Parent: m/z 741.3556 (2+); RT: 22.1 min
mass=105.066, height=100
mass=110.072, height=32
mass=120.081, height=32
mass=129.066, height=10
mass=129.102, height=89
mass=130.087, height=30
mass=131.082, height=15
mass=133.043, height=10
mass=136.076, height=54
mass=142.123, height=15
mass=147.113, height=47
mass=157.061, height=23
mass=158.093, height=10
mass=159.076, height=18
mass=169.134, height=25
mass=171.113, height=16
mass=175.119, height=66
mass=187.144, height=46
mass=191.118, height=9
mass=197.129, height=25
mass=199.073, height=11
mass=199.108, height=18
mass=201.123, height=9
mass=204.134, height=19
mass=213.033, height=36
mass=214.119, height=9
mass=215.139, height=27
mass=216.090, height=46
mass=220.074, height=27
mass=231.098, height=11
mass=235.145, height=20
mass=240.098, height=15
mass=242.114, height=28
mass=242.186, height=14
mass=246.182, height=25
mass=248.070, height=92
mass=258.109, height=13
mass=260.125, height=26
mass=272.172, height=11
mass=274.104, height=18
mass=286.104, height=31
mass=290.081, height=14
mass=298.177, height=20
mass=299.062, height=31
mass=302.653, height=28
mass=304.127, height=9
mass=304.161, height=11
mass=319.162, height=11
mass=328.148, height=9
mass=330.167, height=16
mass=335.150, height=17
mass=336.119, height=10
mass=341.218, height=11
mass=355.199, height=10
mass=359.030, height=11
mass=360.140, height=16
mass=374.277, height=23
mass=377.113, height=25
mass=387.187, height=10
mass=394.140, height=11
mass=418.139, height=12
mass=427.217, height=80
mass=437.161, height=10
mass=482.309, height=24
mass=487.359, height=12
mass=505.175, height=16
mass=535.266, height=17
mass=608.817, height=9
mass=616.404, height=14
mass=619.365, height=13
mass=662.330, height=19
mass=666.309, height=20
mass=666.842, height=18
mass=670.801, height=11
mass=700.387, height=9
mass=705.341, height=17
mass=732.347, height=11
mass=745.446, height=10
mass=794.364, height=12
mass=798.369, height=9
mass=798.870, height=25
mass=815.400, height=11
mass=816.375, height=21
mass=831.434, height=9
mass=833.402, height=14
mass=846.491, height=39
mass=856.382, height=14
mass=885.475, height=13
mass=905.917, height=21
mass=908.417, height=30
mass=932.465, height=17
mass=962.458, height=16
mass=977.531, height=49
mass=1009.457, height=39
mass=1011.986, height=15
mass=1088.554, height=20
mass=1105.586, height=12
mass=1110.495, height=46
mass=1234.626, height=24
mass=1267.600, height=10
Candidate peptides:
1. SC(cam)EQMTEELKVK, 99%
Mods: carbamidomethylation on C2
Intensity explained: 27%
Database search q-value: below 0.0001
Protein: Expressed protein (EmuJ_000990300, A0A068YFT6)
Organism: Echinococcus multilocularis
Observed mass: 1480.697 Da
Peaks accounted for: 129.102 is y1-H2O; 130.087 is y1-NH3; 133.043 is imm C(cam); 147.113 is y1; 220.074 is a2; 246.182 is y2; 248.070 is b2; 360.140 is internal TEE; 374.277 is y3; 377.113 is b3; 418.139 is internal C(cam)EQ; 487.359 is y4; 505.175 is b4; 608.817 is y10-H2O 2+; 616.404 is y5; 732.347 is precursor-H2O 2+; 745.446 is y6; 846.491 is y7; 977.531 is y8; 1088.554 is y9-NH3; 1105.586 is y9; 1234.626 is y10

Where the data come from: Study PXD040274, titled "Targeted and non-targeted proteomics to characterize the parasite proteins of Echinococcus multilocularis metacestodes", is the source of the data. Sampled organism(s): Echinococcus multilocularis. Conditions of this sample: material: metacestode vesicle tissue; method: nanoLC C18, Q Exactive, data-dependent label-free. enzyme=trypsin. Fragmentation used: HCD.